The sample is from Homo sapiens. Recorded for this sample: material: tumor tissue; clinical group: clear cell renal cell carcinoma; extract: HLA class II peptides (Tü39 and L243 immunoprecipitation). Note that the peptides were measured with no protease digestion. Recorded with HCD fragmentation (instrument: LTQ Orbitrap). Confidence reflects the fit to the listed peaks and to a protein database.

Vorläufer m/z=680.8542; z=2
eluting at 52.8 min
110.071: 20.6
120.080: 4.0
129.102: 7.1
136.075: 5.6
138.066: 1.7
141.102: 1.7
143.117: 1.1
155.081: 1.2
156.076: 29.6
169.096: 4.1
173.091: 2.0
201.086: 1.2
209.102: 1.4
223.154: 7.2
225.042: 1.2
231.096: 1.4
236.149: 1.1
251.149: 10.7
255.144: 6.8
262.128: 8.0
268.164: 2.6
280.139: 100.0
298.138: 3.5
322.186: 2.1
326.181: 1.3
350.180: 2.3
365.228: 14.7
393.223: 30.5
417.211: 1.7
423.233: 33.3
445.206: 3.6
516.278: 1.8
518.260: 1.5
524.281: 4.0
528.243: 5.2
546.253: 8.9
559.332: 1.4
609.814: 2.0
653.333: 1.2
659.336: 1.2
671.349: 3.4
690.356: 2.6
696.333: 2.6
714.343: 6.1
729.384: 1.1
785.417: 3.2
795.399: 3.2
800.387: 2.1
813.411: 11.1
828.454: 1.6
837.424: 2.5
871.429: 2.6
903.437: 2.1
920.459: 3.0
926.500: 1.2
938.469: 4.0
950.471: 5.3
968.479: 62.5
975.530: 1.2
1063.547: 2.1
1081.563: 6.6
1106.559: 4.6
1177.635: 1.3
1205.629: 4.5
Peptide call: AAHLPAEFTPAVH
Chance of being right: 0.99
Mods: none
Chemical formula: C63H93N17O17
Explained intensity: 87%
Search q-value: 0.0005
Protein match: Hemoglobin subunit alpha (HBA1, P69905)
Taxon: Homo sapiens
Observed mass: 1359.694 Da
Order not shown by the fragments: none
Fragment assignments: {"280.139": "b3+", "968.479": "y9+", "423.233": "y4+", "393.223": "b4+", "156.076": "y1+", "110.071": "immonium H", "365.228": "a4+", "251.149": "HL internal", "546.253": "PAEFT internal", "262.128": "b3-H2O+", "223.154": "HL-CO internal", "255.144": "y2+", "1081.563": "y10+", "950.471": "y9-H2O+", "1106.559": "b11+", "1205.629": "b12+", "169.096": "PA internal", "524.281": "y5+", "938.469": "b9+", "120.080": "immonium F", "445.206": "PAEF internal", "298.138": "PAE internal", "671.349": "y6+", "920.459": "b9-H2O+", "268.164": "PAV internal", "871.429": "y8+", "690.356": "b7+", "837.424": "b8+", "322.186": "AHL internal", "800.387": "y7+", "1063.547": "y10-H2O+", "173.091": "AE-CO internal", "609.814": "y11++", "417.211": "FTPA internal", "138.066": "y1-H2O+", "141.102": "PA-CO internal", "518.260": "b10++", "209.102": "AH internal", "1177.635": "a12+", "326.181": "y3+", "201.086": "AE internal", "653.333": "y6-H2O+"}